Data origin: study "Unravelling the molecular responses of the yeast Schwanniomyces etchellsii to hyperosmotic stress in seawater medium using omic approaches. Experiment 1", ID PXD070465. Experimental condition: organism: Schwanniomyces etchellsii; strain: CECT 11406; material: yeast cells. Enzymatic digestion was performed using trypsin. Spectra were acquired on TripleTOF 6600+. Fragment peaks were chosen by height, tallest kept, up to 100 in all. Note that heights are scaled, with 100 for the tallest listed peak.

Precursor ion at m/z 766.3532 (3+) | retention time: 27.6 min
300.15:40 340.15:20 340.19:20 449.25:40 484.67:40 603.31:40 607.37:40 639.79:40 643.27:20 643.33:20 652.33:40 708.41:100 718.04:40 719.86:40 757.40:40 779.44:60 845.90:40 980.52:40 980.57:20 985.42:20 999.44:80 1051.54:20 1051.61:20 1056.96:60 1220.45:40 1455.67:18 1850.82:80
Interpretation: ALDFC[+57.0215]WNSHDASNATTFAIR 99%
Monoisotopic mass: 2296.0331 Da; Share of listed intensity explained: 56%; Measured neutral mass: 2296.038 Da; Stretches of unproven order: A1-L2, W6-S8, H9-D10, S12-N13, T16-R20
Labelled peaks:
300.15 → b3
607.37 → y5
652.33 → y12(2+)
708.41 → y6
779.44 → y7
845.90 → y15(2+)
980.52 → y9
999.44 → y17(2+)
1051.54 → y10
1056.96 → y18(2+)
1850.82 → y16